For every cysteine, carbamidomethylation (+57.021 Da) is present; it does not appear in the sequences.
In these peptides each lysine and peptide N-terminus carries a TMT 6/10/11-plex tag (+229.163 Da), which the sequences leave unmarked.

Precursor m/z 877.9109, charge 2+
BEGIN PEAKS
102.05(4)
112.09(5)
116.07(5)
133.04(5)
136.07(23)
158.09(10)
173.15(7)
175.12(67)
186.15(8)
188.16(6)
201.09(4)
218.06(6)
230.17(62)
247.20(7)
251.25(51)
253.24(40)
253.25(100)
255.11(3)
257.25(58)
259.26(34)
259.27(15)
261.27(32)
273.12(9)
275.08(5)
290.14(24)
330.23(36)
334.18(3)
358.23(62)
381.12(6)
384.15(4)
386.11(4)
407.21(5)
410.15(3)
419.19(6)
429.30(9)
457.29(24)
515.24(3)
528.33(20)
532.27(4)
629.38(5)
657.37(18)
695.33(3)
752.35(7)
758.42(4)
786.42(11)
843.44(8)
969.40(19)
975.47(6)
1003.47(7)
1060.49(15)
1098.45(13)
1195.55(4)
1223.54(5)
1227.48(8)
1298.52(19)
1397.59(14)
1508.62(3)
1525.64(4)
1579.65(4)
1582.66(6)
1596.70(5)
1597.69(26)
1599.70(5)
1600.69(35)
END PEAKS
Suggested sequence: QVAEEGCGYLEDR [very high, 99%]
Chemical formula: C70[13C]4H116N19[15N]O27S
Precursor error: -4.1 ppm
Share of listed intensity explained: 54%
Backbone bonds with an ion: 12 of 12
Neutral mass: 1753.807 Da
Assigned peaks: 175.12: y1 | 290.14: y2 | 419.19: y3 | 532.27: y4 | 695.33: y5 | 752.35: y6 | 969.40: y8 | 1098.45: y9 | 1227.48: y10 | 1298.52: y11 | 1397.59: y12 | 358.23: b1 | 457.29: b2 | 528.33: b3 | 657.37: b4 | 786.42: b5 | 843.44: b6 | 1003.47: b7 | 1060.49: b8 | 1223.54: b9 | 158.09: y1-NH3 | 273.12: y2-NH3 | 515.24: y4-NH3 | 330.23: a1 | 429.30: a2 | 629.38: a4 | 758.42: a5 | 975.47: a7 | 1195.55: a9 | 201.09: internal AE | 218.06: internal GC | 275.08: internal GCG | 334.18: internal GYL | 381.12: internal CGY | 102.05: imm. E | 112.09: imm. R-NH3 | 133.04: imm. C(cam) | 136.07: imm. Y | 230.17: cleaved tag

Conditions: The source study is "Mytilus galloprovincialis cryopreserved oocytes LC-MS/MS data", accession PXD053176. The sample comes from Mytilus galloprovincialis. Recorded for this sample: material: oocytes; multiplexed conditions: seawater control, DMSO 1.5 M, ethylene glycol 1.5 M, each cryoprotectant with flash freezing or monitored slow freezing; fraction: 1. Protein cleavage by trypsin. The instrument in this experiment was LTQ Orbitrap Elite.